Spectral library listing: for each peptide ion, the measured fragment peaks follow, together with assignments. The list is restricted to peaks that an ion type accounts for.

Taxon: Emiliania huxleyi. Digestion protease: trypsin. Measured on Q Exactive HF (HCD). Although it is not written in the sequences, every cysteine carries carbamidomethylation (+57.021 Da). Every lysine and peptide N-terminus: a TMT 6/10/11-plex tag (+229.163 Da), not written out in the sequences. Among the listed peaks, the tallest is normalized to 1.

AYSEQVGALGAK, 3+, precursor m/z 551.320
• 101.071, 0.066 <Q immonium>
• 102.055, 0.071 <E immonium>
• 136.076, 0.067 <Y immonium>
• 157.097, 0.075 <int(VG)>
• 171.113, 0.045 <int(LG)>
• 228.134, 0.045 <int(QV)>
• 230.170, 1.000 <cleaved tag>
• 273.213, 0.098 <a(1)>
• 301.207, 0.172 <b(1)>
• 376.276, 0.693 <y(1)>
• 430.287, 0.063 <y(2)-NH3>
• 436.276, 0.044 <a(2)>
• 447.313, 0.315 <y(2)>
• 464.271, 0.281 <b(2)>
• 504.335, 0.856 <y(3)>
• 533.292, 0.149 <b(3)-H2O>
• 617.419, 0.118 <y(4)>
• 652.351, 0.047 <a(4)>
• 662.334, 0.061 <b(4)-H2O>
• 680.345, 0.257 <b(4)>
• 745.478, 0.051 <y(6)>
• 790.395, 0.059 <b(5)-H2O>
• 808.404, 0.325 <b(5)>
• 964.494, 0.051 <b(7)>
Match probability: 99%

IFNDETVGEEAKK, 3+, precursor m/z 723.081
• 120.081, 0.054 <F immonium>
• 230.170, 1.000 <cleaved tag>
• 315.260, 0.149 <a(1)>
• 343.254, 0.189 <b(1)>
• 376.276, 0.289 <y(1)>
• 377.146, 0.021 <int(FND)>
• 402.789, 0.063 <y(3)++>
• 467.311, 0.035 <y(4)++>
• 490.323, 0.049 <b(2)>
• 560.343, 0.039 <y(6)++>
• 604.367, 0.034 <b(3)>
• 609.878, 0.020 <y(7)++>
• 660.400, 0.025 <y(8)++>
• 719.393, 0.142 <b(4)>
• 724.922, 0.030 <y(9)++>
• 733.534, 0.023 <y(2)>
• 804.572, 0.027 <y(3)>
• 848.436, 0.033 <b(5)>
• 912.992, 0.024 <y(12)++>
• 931.472, 0.021 <b(6)-H2O>
• 949.485, 0.038 <b(6)>
• 1119.677, 0.041 <y(6)>
Match probability: 99%

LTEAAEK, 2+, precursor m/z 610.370
• 201.087, 0.016 <int(EA)>
• 230.170, 1.000 <cleaved tag>
• 315.260, 0.224 <a(1)>
• 343.254, 0.237 <b(1)>
• 376.276, 0.261 <y(1)>
• 416.307, 0.020 <a(2)>
• 426.292, 0.024 <b(2)-H2O>
• 444.302, 0.096 <b(2)>
• 487.308, 0.018 <y(2)-H2O>
• 505.319, 0.101 <y(2)>
• 545.350, 0.054 <a(3)>
• 573.345, 0.169 <b(3)>
• 576.356, 0.106 <y(3)>
• 601.364, 0.026 <parent-H2O++>
• 616.388, 0.019 <a(4)>
• 644.382, 0.139 <b(4)>
• 647.393, 0.112 <y(4)>
• 715.419, 0.079 <b(5)>
• 776.435, 0.028 <y(5)>
• 844.461, 0.044 <b(6)>
• 877.484, 0.103 <y(6)>
Match probability: 99%

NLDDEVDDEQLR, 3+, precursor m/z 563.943
• 102.055, 0.140 <E immonium>
• 112.087, 0.043 <R-NH3 immonium>
• 158.093, 0.162 <y(1)-NH3>
• 175.119, 0.471 <y(1)>
• 230.170, 1.000 <cleaved tag>
• 271.177, 0.044 <y(2)-NH3>
• 288.203, 0.085 <y(2)>
• 316.218, 0.052 <a(1)>
• 344.213, 0.312 <b(1)>
• 416.261, 0.102 <y(3)>
• 429.303, 0.099 <a(2)>
• 457.297, 0.204 <b(2)>
• 527.294, 0.048 <y(4)-H2O>
• 545.304, 0.202 <y(4)>
• 572.324, 0.227 <b(3)>
• 660.331, 0.135 <y(5)>
• 687.351, 0.366 <b(4)>
• 775.358, 0.160 <y(6)>
• 788.399, 0.047 <a(5)>
• 816.394, 0.173 <b(5)>
Match probability: 99%

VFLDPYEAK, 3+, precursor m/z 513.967
• 102.056, 0.043 <E immonium>
• 120.081, 0.089 <F immonium>
• 136.076, 0.449 <Y immonium>
• 230.171, 1.000 <cleaved tag>
• 233.129, 0.255 <int(PY-CO)>
• 261.124, 0.068 <int(PY)>
• 293.113, 0.030 <int(YE)>
• 301.244, 0.123 <a(1)>
• 329.239, 0.263 <b(1)>
• 376.276, 0.608 <y(1)>
• 390.166, 0.024 <int(PYE)>
• 430.286, 0.060 <y(2)-NH3>
• 447.313, 0.474 <y(2)>
• 476.308, 0.309 <b(2)>
• 558.345, 0.141 <y(3)-H2O>
• 561.398, 0.036 <a(3)>
• 576.356, 0.220 <y(3)>
• 589.392, 0.167 <b(3)>
• 704.419, 0.351 <b(4)>
Match probability: 99%

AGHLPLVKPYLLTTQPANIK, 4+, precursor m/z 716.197
• 110.072, 0.073 <H immonium>
• 136.076, 0.093 <Y immonium>
• 141.102, 0.119 <int(PA-CO)>
• 169.097, 0.103 <int(PA)>
• 183.149, 0.118 <int(LP-CO)>
• 211.144, 0.079 <int(LP)>
• 230.170, 1.000 <cleaved tag>
• 233.129, 0.103 <int(PY-CO)>
• 248.148, 0.066 <b(3)++>
• 261.124, 0.134 <int(PY)>
• 273.213, 0.051 <a(1)>
• 283.140, 0.099 <int(PAN)>
• 301.208, 0.088 <b(1)>
• 304.690, 0.062 <b(4)++>
• 353.216, 0.045 <b(5)++>
• 358.229, 0.116 <b(2)>
• 374.208, 0.101 <int(PYL)>
• 376.276, 0.667 <y(1)>
• 386.247, 0.036 <y(5)++>
• 409.758, 0.053 <b(6)++>
• 425.617, 0.055 <b(8)+++>
• 457.333, 0.030 <int(VK)>
• 467.293, 0.117 <a(3)>
• 489.360, 0.138 <y(2)>
• 495.288, 0.353 <b(3)>
• 580.377, 0.083 <a(4)>
• 603.403, 0.168 <y(3)>
• 608.372, 0.274 <b(4)>
• 637.922, 0.147 <b(8)++>
• 667.470, 0.098 <int(PLVK)>
• 674.440, 0.067 <y(4)>
• 771.493, 0.158 <y(5)>
Match probability: 99%